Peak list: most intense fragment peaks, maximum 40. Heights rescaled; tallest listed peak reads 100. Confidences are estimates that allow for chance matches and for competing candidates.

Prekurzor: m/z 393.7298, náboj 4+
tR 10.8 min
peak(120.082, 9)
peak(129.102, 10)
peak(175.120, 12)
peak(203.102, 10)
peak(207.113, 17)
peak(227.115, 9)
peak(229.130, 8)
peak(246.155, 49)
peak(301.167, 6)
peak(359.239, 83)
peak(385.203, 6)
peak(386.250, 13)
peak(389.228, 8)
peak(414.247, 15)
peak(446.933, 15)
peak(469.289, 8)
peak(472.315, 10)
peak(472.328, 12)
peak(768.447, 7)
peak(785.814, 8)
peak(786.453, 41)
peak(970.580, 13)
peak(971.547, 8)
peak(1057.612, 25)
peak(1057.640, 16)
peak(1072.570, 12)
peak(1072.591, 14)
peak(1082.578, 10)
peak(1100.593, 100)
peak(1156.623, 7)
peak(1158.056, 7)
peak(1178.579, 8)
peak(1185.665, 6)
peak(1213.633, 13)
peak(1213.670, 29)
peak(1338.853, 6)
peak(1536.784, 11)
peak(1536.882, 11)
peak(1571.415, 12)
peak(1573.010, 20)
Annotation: 1100.59 -> b11 | 359.24 -> y3 | 246.16 -> y2 | 786.45 -> parent 2+ | 1213.67 -> b12 | 1057.61 -> y10 | 414.25 -> b4 | 1072.59 -> a11 | 970.58 -> y9 | 386.25 -> a4 | 472.33 -> y4 | 175.12 -> y1 | 1082.58 -> b11-H2O | 227.12 -> b2-NH3 | 971.55 -> b10 | 389.23 -> parent-H2O 4+ | 229.13 -> y2-NH3 | 301.17 -> b3
Putative peptide: SRGLTSARAAEILAR
Estimated confidence: near certain, 99%
Modified residues: none; Chemical formula: C65H118N24O21; Share of listed intensity explained: 67%; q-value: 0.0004; Protein match: Sodium/potassium-transporting ATPase subunit alpha-1 (ATP1A1, P05023); Position in protein: 60-74; Taxon: Homo sapiens; Order not fixed by the main ion series: S1-G3, A7-A10

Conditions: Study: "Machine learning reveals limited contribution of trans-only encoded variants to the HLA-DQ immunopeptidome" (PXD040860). Sampled organism(s): Homo sapiens. Experimental condition: run type: fraction series; strain: IHW09090; material: HLA-homozygous B lymphoblastoid cells; medium: RPMI with 15% fetal bovine serum and sodium pyruvate; extract: HLA-DQ-bound peptides (SPVL3 antibody affinity eluate); fraction: RP-HPLC fraction 20. The peptides were analyzed without enzymatic digestion. Which instrument? TripleTOF 5600.